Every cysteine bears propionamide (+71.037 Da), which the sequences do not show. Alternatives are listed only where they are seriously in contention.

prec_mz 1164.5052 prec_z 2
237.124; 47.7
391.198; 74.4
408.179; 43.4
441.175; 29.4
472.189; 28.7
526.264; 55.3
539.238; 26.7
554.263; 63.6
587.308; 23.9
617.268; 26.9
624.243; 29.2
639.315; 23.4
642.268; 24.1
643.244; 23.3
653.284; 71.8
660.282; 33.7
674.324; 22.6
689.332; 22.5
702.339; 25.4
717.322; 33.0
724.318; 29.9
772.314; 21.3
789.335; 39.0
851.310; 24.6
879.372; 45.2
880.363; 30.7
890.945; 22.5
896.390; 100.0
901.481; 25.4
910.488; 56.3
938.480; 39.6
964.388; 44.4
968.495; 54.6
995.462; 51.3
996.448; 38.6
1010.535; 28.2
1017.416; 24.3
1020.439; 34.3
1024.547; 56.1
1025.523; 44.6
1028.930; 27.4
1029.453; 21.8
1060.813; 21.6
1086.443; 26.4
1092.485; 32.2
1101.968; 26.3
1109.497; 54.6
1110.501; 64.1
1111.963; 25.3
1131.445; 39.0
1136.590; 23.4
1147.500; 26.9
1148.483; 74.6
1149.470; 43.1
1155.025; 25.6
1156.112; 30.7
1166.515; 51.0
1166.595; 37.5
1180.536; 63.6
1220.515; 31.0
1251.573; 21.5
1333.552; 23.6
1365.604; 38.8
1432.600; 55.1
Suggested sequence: YINYYDMNAANVGWNNSTFA
Certainty: 99%
Mods: none; Elemental formula: C105H142N26O33S; Error: +0.2 ppm; Bond coverage: 12 of 19; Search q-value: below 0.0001; From protein: Macrophage migration inhibitory factor (MIF, P14174); Position in protein: 96-115; Measured neutral mass: 2326.996 Da; Termini: one end was not made by the enzyme
Ion assignments:
237.12 → y2
391.20 → b3
441.18 → internal-NYY
526.26 → a4
539.24 → y5
554.26 → b4
653.28 → y6
689.33 → a5
717.32 → b5
879.37 → y8-NH3
896.39 → y8
995.46 → y9
1092.49 → y10-NH3
1109.50 → y10
1110.50 → y10 M+1
1131.45 → b9-NH3
1148.48 → b9
1180.54 → y11
1251.57 → y12
1333.55 → b11
1365.60 → y13
1432.60 → b12

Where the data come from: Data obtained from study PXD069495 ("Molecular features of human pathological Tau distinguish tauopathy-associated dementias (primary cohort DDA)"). Material from Homo sapiens was analysed. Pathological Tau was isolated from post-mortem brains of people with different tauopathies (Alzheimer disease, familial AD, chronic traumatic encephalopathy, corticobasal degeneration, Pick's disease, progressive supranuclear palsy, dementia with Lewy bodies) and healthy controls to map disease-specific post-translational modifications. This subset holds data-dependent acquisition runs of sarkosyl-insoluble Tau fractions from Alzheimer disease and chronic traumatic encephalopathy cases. Recorded for this sample: material: cerebral cortex; clinical group: chronic traumatic encephalopathy; extract: sarkosyl-insoluble fraction. enzyme=trypsin. The mass spectrometer used for acquisition was timsTOF Pro.